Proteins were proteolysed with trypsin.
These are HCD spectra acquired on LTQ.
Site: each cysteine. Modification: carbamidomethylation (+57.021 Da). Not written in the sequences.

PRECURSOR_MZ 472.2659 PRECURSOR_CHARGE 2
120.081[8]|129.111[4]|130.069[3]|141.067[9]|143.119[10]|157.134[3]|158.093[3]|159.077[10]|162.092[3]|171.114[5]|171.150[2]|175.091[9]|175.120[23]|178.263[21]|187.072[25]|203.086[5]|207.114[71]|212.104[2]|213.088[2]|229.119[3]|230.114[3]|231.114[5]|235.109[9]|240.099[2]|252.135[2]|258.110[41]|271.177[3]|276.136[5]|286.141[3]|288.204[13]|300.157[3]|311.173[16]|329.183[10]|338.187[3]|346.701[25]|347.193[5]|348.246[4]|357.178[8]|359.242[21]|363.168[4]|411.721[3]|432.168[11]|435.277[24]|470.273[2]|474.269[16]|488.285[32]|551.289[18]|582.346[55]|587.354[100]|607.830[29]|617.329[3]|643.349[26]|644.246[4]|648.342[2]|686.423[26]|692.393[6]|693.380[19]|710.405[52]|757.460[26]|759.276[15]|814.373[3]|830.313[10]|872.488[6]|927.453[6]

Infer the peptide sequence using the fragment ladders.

Precursor at m/z 472.2659 and 2+, hence neutral mass 942.517 Da.

Here is the y series, read from the C-terminus and starting from water plus a proton (19.018):
y1 175.120: +156.102 = R
y2 288.204: +113.084 = L/I
y3 359.242: +71.038 = A
y4 488.285: +129.043 = E
y5 587.354: +99.069 = V
y6 686.423: +99.069 = V
y7 757.460: +71.037 = A
y8 872.488: +115.028 = D
Subtract the last y ion from the whole peptide (MH+): 71.04 = A

b-ion ladder, read starting at the N-terminus, from a single proton (1.007):
b ion 187.072: +186.065 = a gap consistent with W, or A + D, or E + G
b ion 258.110: +71.038 = A
b ion 357.178: +99.068 = V

ADAVVEALR matches; calculated mass 942.513 Da. The ladders do not distinguish L from I.

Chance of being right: 99%
Fragment matches: y1-NH3 = 158.09, a2 = 159.08, y1 = 175.12, b2 = 187.07, a3 = 230.11, b3-H2O = 240.10, b3 = 258.11, y2-NH3 = 271.18, int(DAV) = 286.14, y2 = 288.20, int(VEA) = 300.16, a4 = 329.18, b4 = 357.18, y3 = 359.24, y4-H2O = 470.27, y4 = 488.29, y5 = 587.35, y6 = 686.42, y7 = 757.46, y8 = 872.49
Likely co-fragmented peptide: RCDPDDALDIAR, charge 3, m/z 472.89; its peaks: b3 = 432.17, y4 = 474.27, b5 = 644.25, b6 = 759.28, b7 = 830.31